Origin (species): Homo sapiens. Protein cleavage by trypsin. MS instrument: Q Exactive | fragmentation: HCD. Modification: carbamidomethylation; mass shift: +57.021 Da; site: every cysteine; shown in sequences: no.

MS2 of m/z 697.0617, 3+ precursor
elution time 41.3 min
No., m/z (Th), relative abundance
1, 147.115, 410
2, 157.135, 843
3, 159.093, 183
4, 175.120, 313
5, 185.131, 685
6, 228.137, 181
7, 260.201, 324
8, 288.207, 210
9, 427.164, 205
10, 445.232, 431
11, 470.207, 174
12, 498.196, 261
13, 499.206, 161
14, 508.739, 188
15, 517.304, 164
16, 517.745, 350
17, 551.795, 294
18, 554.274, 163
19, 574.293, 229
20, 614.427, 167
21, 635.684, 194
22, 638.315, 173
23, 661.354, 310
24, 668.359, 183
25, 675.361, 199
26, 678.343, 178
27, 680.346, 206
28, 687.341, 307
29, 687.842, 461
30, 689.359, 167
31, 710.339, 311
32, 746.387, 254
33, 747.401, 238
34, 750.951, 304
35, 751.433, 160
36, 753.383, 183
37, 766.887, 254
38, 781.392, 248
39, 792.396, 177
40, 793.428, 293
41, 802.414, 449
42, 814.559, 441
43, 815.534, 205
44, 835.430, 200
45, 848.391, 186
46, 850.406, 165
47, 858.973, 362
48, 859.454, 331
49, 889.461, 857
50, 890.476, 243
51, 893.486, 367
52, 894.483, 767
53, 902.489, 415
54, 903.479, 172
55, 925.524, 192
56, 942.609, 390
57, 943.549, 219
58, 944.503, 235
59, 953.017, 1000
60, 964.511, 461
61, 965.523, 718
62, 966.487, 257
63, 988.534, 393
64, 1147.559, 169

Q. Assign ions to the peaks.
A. 147.12 is y1, 157.14 is a2, 185.13 is b2, 260.20 is y2, 508.74 is b10-H2O++, 517.75 is b10++, 574.29 is b11++, 614.43 is y5, 635.68 is y17+++, 638.32 is b12++, 750.95 is y13++, 802.41 is b15++, 814.56 is y7, 858.97 is y15++, 893.49 is y16-H2O++, 902.49 is y16++, 942.61 is y8, 944.50 is y17-NH3++, 953.02 is y17++, 988.53 is y18++, 1147.56 is b11

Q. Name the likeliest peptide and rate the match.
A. LATSTDHGHNLQTVQLLIK
Chance of being right: 99%